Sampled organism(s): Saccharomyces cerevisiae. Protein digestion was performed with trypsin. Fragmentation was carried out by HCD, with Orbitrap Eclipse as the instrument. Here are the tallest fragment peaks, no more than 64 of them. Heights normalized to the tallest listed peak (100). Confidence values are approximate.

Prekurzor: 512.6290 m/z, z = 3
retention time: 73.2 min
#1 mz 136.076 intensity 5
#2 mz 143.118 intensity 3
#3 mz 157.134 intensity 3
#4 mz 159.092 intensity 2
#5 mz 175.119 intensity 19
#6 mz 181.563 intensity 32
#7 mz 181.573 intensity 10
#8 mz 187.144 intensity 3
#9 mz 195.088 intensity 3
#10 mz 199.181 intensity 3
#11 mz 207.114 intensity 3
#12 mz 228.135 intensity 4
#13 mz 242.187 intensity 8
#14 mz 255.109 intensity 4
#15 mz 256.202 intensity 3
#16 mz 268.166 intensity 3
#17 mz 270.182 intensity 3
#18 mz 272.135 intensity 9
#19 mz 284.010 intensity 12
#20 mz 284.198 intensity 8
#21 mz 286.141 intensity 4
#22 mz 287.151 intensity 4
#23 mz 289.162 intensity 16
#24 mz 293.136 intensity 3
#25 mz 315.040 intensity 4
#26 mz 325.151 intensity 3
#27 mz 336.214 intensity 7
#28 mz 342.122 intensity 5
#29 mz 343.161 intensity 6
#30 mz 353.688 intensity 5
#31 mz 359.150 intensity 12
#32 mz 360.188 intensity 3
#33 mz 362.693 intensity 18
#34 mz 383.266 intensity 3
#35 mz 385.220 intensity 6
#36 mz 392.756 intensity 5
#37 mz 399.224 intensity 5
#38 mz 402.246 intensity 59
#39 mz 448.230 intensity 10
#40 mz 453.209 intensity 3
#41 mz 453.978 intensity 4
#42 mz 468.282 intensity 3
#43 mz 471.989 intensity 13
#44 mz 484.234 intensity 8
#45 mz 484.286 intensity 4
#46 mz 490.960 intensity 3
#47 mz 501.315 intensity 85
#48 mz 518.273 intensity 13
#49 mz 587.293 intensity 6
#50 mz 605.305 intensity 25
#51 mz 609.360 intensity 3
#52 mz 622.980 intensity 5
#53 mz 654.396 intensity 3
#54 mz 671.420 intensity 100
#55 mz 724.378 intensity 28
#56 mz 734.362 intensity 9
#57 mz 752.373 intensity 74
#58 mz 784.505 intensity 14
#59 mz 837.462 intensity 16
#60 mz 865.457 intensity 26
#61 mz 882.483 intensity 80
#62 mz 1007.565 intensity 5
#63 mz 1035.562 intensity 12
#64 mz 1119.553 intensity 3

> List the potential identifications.
FRVDSFIK[+42.0106]VLNR (confident)

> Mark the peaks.
143.118 is imm. K(ac) | 175.119 is y1+ | 228.135 is LN internal | 242.187 is K[+42.0106]V-CO internal | 256.202 is IK[+42.0106]-CO internal | 270.182 is K[+42.0106]V internal | 272.135 is y2-NH3+ | 284.198 is IK[+42.0106] internal | 287.151 is b2-NH3+ | 289.162 is y2+ | 336.214 is y5++ | 383.266 is IK[+42.0106]V internal | 385.220 is y3-NH3+ | 392.756 is y6++ | 402.246 is y3+ | 484.286 is y4-NH3+ | 501.315 is y4+ | 518.273 is b4+ | 587.293 is b5-H2O+ | 605.305 is b5+ | 654.396 is y5-NH3+ | 671.420 is y5+ | 724.378 is a6+ | 734.362 is b6-H2O+ | 752.373 is b6+ | 784.505 is y6+ | 837.462 is a7+ | 865.457 is b7+ | 1007.565 is a8+ | 1035.562 is b8+

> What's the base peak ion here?
m/z 671.420 is due to y5+, that is, the last 5 residues (KVLNR), charge 1+.

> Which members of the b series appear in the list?
b4, b5, b6, b7 and b8.